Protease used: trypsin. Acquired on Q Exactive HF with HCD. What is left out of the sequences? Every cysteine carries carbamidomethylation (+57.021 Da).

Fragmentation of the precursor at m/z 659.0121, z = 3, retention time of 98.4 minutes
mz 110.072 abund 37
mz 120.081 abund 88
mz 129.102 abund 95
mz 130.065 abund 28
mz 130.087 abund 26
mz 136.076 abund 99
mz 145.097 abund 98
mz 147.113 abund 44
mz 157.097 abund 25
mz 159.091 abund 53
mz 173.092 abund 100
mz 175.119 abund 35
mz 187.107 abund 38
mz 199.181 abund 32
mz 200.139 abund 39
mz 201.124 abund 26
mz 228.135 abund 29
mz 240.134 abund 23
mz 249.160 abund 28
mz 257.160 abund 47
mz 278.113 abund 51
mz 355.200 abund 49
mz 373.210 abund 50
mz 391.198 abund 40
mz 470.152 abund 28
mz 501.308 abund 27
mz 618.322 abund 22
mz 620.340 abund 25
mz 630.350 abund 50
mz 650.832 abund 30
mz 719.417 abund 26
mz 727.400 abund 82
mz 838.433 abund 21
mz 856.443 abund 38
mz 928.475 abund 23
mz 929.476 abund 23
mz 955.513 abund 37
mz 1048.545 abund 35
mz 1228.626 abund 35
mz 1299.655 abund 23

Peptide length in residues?
Number of residues: 17.

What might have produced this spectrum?
TAIYNLASWVEPEKPEK
Reliability: secure

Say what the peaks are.
173.092 [b2], 136.076 [Imm-Y], 145.097 [a2], 129.102 [y1-H2O], 727.400 [y6], 159.091 [Imm-W], 278.113 [int. YN], 373.210 [y3], 630.350 [y5], 355.200 [y3-H2O], 147.113 [y1], 391.198 [int. IYN], 200.139 [int. NL-CO], 187.107 [y3++], 856.443 [y7], 955.513 [y8], 1228.626 [y10], 228.135 [int. NL], 501.308 [y4], 130.087 [y1-NH3], 1299.655 [y11], 928.475 [y16-H2O++], 838.433 [y7-H2O]

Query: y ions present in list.
y1, y3, y4, y5, y6, y7, y8, y10 and y11.

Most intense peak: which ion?
The ion b2 accounts for m/z 173.092: the first 2 residues (TA), charge 1+.

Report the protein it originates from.
Aldehyde dehydrogenase (GEV33_008503, A0A8J6HGH9), residues 73 to 89.